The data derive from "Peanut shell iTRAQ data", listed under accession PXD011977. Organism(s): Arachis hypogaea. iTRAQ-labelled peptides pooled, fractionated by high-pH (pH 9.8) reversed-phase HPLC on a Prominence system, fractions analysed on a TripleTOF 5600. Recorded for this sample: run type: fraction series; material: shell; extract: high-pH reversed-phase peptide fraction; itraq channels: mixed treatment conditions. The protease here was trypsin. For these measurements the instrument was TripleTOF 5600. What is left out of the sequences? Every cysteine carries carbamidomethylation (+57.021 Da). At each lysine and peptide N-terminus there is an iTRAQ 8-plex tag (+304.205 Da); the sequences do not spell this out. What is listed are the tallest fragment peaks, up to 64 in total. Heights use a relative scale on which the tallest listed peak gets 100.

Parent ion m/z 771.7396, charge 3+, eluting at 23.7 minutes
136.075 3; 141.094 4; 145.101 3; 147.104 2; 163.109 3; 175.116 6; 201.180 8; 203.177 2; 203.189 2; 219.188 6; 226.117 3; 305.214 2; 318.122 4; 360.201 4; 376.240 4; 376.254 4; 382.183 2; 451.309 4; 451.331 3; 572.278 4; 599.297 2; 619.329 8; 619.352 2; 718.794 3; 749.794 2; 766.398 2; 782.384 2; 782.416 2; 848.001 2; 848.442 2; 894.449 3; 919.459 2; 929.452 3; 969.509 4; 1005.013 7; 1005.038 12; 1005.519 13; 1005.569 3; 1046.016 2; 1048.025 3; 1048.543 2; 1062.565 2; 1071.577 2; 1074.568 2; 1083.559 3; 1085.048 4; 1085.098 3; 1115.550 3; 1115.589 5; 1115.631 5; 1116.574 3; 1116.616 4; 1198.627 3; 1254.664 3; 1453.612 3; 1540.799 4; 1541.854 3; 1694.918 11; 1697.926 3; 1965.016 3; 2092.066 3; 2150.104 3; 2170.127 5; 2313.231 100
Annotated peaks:
136.075,imm Y
175.116,y1
305.214,cleaved tag
318.122,y2-NH3
376.254,b1
599.297,y5-NH3
619.329,b4
782.384,b5
919.459,y8
929.452,b6
969.509,y17++
1115.589,y10
1254.664,y11-NH3
1694.918,y14
1697.926,b13
2313.231,parent
Candidate peptides:
1. AGADYFIRPVTTTPAICR [0.90]
Molecular formula: C96[13C]7H165N28[15N]O29S; Error: -12.3 ppm; Share of listed intensity explained: 49%; Bond coverage: 8 of 17; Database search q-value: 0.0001; From protein: Miraculin (Ahy_B05g074359, A0A444YYM6); Position in protein: 45-62; Protein's organism: Arachis hypogaea; Precursor neutral mass: 2312.197 Da